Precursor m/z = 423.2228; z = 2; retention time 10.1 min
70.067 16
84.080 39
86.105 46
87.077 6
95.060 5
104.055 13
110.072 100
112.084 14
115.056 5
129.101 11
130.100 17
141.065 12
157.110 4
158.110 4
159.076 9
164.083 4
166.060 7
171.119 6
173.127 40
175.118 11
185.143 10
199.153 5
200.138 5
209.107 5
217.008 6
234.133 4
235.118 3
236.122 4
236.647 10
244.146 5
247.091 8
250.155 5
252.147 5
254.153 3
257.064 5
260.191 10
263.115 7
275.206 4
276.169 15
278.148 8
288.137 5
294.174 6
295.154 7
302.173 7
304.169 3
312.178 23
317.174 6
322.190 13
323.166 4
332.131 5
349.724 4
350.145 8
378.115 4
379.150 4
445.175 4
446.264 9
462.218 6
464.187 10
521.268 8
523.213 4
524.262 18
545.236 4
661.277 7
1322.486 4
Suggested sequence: IAHPDHR (prob. 65%)
Peak assignments:
y1	175.118
y2	312.178
y4	524.262
b3	322.190
y1-H2O	157.110
y2-NH3	295.154
b3-H2O	304.169
int HPD	350.145
imm. P	70.067
imm. H	110.072
imm. R-NH3	112.084

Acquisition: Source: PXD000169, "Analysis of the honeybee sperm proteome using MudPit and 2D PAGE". The sample analysed here came from Apis mellifera. Sample details: material: sperm; time: adult male, 2-3 weeks after emergence; method: MudPIT, strong cation exchange then C18, Agilent QTOF. The enzyme used for digestion was trypsin.